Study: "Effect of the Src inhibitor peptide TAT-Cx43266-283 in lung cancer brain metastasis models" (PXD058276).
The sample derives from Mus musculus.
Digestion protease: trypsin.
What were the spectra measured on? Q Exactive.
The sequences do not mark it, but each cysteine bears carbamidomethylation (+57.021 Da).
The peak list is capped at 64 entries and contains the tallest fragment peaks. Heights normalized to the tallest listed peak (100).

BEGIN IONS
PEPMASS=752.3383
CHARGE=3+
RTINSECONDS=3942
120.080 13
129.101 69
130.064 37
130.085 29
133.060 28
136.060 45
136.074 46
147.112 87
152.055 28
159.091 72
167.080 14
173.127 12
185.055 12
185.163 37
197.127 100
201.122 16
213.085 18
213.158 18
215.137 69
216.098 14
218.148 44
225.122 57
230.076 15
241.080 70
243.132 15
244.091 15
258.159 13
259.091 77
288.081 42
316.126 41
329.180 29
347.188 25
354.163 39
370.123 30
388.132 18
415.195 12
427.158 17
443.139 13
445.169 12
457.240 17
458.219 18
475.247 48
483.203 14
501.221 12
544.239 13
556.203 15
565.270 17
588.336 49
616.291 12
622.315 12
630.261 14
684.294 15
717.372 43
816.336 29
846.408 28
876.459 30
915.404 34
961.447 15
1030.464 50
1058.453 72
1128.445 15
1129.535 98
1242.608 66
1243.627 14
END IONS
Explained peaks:
147.112 y1
218.148 y2
347.188 y3
475.247 y4
588.336 y5
717.372 y6
846.408 y7
961.447 y8
1128.445 y9
243.132 b2
501.221 b4
630.261 b5
816.336 b6
915.404 b7
129.101 y1-H2O
130.085 y1-NH3
201.122 y2-NH3
329.180 y3-H2O
457.240 y4-H2O
458.219 y4-NH3
415.195 y7-NH3++
1030.464 y9-H3PO4
556.203 y9-NH3++
1129.535 y10-H3PO4
565.270 y10-H3PO4++
1242.608 y11-H3PO4
225.122 b2-H2O
354.163 b3-H2O
483.203 b4-H2O
215.137 a2
185.163 VI-CO internal
213.158 VI internal
241.080 EE-H2O internal
259.091 EE internal
316.126 EW internal
370.123 EEE-H2O internal
388.132 EEE internal
427.158 EEW-H2O internal
445.169 EEW internal
544.239 EEWV internal
159.091 immonium W
Proposed sequence: ELEEEWVIVS[+79.9663]DEEIQEAK (99%)
Modifications: phosphorylation on S10
Intensity explained: 70%
Bonds covered: 14 of 17
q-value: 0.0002
Protein match: Ankyrin-2 (Ank2, Q8C8R3)
Location: 1553-1570
Measured neutral mass: 2253.993 Da
Order not shown by the fragments: E1-L2, I8-V9